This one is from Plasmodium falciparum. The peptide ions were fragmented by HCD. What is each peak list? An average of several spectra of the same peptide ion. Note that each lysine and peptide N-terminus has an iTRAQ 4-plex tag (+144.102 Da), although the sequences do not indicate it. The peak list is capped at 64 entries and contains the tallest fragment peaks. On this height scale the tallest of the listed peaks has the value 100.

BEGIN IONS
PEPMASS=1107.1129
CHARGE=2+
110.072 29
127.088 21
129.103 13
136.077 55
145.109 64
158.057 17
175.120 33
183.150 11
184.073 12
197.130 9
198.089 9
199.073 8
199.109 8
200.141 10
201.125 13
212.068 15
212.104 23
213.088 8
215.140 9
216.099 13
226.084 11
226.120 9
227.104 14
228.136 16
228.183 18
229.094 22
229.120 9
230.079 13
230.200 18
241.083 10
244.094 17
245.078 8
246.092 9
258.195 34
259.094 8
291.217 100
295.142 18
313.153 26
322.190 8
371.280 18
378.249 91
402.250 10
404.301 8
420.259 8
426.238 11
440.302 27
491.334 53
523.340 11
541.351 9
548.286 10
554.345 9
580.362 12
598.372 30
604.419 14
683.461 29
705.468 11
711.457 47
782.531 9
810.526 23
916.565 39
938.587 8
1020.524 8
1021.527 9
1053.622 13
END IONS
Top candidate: LLS(+79.97)TGLVQNFPNTIISK [85%]; alternatively LLST(+79.97)GLVQNFPNTIISK [10%]
Positional isomers that this scan does not fully resolve.
Modified residues: phosphorylation on S3 | Elemental formula: C92[13C]6H166N23[15N]2O30P | Matched intensity: 59% | Protein: Merozoite surface protein 1 (MSP1, Q8I0U8) | Taxon: Plasmodium falciparum | Residues whose order the peaks leave open: S3-F10, P11-N12
Annotation, taking the likeliest candidate: 145.109 is tag ion, 197.130 is int TI-H2O, 198.089 is int NT-H2O, 200.141 is int VQ-CO, 201.125 is int IS, 212.104 is int PN, 215.140 is int TI, 216.099 is int NT, 228.136 is int VQ, 230.200 is a(1), 258.195 is b(1), 291.217 is y(1), 295.142 is int PNT-H2O, 313.153 is int PNT, 371.280 is b(2), 378.249 is y(2), 426.238 is int PNTI, 440.302 is b(3)-H3PO4, 491.334 is y(3), 541.351 is b(4)-H3PO4, 598.372 is b(5)-H3PO4, 604.419 is y(4), 705.468 is y(5), 711.457 is b(6)-H3PO4, 810.526 is b(7)-H3PO4, 916.565 is y(7), 938.587 is b(8)-H3PO4